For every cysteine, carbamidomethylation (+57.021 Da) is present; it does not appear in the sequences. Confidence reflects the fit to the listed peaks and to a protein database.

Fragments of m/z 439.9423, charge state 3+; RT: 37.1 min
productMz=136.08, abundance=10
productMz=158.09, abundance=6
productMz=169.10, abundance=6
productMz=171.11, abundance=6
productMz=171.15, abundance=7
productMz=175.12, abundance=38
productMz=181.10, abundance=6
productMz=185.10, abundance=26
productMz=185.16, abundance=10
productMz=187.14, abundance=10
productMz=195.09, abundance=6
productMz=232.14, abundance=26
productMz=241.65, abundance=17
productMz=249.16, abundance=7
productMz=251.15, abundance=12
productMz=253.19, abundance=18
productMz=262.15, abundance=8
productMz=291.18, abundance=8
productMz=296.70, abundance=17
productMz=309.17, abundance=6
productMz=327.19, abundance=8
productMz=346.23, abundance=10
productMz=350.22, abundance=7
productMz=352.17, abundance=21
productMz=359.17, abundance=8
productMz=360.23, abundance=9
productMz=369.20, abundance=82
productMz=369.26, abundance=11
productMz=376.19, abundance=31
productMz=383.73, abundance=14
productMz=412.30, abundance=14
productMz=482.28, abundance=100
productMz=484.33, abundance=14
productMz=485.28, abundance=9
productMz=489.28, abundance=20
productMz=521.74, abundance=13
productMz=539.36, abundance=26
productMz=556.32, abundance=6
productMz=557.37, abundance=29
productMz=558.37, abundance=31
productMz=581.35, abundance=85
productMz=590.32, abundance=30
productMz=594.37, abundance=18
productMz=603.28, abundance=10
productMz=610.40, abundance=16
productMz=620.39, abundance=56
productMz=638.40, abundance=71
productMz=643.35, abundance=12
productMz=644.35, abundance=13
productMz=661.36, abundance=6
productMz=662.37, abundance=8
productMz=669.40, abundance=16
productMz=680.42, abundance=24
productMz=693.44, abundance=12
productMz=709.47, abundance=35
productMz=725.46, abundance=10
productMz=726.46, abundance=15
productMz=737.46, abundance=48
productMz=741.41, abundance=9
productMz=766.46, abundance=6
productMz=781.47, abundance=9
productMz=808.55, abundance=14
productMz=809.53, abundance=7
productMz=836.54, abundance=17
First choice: RIVAPTVVIHGR
Match confidence: near certain
Mods: none
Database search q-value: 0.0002
Stretches of unproven order: R1-I2, A4-P5
Peaks accounted for:
- y1-NH3+, 158.09
- internal AP, 169.10
- internal VA, 171.11
- y1+, 175.12
- y3++, 185.10
- internal HG, 195.09
- y2+, 232.14
- y4++, 241.65
- internal IH, 251.15
- y5++, 291.18
- y10+++, 350.22
- y3-NH3+, 352.17
- b7-H2O++, 360.23
- y3+, 369.20
- b3+, 369.26
- y4+, 482.28
- y5+, 581.35
- a6+, 610.40
- b6-H2O+, 620.39
- b6+, 638.40
- y6+, 680.42
- a7+, 709.47
- b7+, 737.46
- y7+, 781.47
- a8+, 808.55
- b8+, 836.54

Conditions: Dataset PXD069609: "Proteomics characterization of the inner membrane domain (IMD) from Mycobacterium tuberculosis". The sample was taken from Mycobacterium tuberculosis TBR27. Experimental condition: material: inner membrane domain fraction; medium: Middlebrook 7H9 with OADC. The proteins underwent trypsin digestion. Acquisition was done on Q Exactive.